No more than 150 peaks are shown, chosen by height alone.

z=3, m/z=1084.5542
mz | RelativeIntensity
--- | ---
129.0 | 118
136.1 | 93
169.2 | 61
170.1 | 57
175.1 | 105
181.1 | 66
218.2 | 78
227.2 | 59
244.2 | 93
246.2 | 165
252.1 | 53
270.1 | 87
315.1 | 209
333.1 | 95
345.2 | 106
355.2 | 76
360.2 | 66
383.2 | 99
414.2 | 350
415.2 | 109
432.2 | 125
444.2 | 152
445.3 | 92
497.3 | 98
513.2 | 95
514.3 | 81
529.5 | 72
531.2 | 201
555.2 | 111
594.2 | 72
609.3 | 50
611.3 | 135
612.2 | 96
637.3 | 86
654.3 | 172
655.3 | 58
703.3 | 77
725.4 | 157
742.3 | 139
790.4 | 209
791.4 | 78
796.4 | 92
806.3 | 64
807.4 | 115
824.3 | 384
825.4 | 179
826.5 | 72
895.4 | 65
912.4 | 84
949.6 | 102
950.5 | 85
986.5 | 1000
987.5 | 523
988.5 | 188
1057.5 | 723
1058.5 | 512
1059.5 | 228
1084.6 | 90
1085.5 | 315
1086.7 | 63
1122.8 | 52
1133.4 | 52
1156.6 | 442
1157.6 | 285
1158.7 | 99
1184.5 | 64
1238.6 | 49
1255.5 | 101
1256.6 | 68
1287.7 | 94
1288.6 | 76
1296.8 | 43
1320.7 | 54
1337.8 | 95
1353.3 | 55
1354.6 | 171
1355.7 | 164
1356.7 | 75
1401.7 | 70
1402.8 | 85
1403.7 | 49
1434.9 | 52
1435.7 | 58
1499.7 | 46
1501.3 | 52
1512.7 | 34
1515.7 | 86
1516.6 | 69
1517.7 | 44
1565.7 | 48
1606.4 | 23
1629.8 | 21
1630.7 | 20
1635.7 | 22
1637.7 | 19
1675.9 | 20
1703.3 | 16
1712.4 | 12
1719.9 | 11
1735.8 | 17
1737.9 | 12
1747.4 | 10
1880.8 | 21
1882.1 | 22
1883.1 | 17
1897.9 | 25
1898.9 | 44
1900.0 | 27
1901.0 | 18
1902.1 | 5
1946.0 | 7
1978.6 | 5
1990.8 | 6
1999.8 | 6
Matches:
* NMSVVPSAGNQVAVPTALNNMVAPVSGSDVGIR, confident
PTMs: none
Theoretical neutral mass: 3250.6438 Da
Precursor error: -0.9 ppm
Explained intensity: 56%
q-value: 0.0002
Observed mass: 3250.641 Da
Order not fixed by the main ion series: N1-M2, P6-V12, P15-L18, P24-V25, G27-D29, G31-I32
Explained peaks: y1 (175.1), a2 (218.2), b2 (246.2), y2-18 (270.1), b3-18 (315.1), b3 (333.1), y3 (345.2), b4-18 (414.2), b4 (432.2), y4 (444.2), b5-18 (513.2), y11(2+) (529.5), b5 (531.2), b6-17 (611.3), y7 (703.3), y8 (790.4), y8 M+1 (791.4), y19(2+) (949.6), y10 (986.5), y10 M+1 (987.5), y11 (1057.5), y11 M+1 (1058.5), y12 (1156.6), y12 M+1 (1157.6), b12 (1184.5), b13-17 (1238.6), b13 (1255.5), b13 M+1 (1256.6), y13 (1287.7), y13 M+1 (1288.6), b14 (1354.6), b14 M+1 (1355.7), y14 (1401.7), y15 (1515.7), y15 M+1 (1516.6), y19 (1897.9)

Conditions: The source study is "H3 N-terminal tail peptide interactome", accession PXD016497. The sample is from Xenopus laevis. Proteolysis was carried out with trypsin. The mass spectrometer used was Orbitrap Fusion, with HCD as the fragmentation method. MS2 resolution: low (0.5 m/z tolerance).